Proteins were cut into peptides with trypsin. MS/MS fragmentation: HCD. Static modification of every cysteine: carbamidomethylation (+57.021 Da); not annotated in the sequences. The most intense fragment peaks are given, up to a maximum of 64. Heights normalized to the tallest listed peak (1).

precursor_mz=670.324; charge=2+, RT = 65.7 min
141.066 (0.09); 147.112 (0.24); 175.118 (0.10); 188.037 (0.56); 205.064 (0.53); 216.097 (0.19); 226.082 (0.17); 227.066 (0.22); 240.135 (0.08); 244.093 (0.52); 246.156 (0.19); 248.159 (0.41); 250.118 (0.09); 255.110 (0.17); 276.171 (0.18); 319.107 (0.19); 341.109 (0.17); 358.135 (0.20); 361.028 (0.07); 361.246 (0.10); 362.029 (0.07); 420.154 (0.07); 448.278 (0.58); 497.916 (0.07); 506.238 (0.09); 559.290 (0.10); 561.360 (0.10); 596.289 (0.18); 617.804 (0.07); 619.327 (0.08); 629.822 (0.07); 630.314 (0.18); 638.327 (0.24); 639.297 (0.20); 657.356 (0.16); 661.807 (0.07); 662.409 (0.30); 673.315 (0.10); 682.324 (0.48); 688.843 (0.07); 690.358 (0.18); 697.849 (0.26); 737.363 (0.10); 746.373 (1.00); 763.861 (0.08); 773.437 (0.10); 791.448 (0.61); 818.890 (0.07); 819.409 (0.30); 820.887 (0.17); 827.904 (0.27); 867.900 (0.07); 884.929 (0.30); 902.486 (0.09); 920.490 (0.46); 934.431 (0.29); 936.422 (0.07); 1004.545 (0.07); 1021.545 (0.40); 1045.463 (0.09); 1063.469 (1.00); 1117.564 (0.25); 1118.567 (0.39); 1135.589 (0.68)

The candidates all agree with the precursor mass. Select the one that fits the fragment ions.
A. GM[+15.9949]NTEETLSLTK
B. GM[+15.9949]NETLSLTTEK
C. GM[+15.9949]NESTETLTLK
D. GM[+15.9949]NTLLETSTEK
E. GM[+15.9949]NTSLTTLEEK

It's A: GM[+15.9949]NTEETLSLTK. b and y ion matches: 13 for A, 6 for B, 6 for C, 7 for D and 8 for E.

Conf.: secure
Identified fragments:
mz,ion
147.11,y1
248.16,y2
361.25,y3
448.28,y4
561.36,y5
662.41,y6
791.45,y7
920.49,y8
1021.55,y9
1135.59,y10
205.06,b2
319.11,b3
420.15,b4
773.44,y7-H2O
902.49,y8-H2O
1117.56,y10-H2O
1118.57,y10-NH3
559.29,y10-H2O^2
141.07,b2-CH4SO
255.11,b3-CH4SO
638.33,prec-CH4SO^2
661.81,prec-NH3^2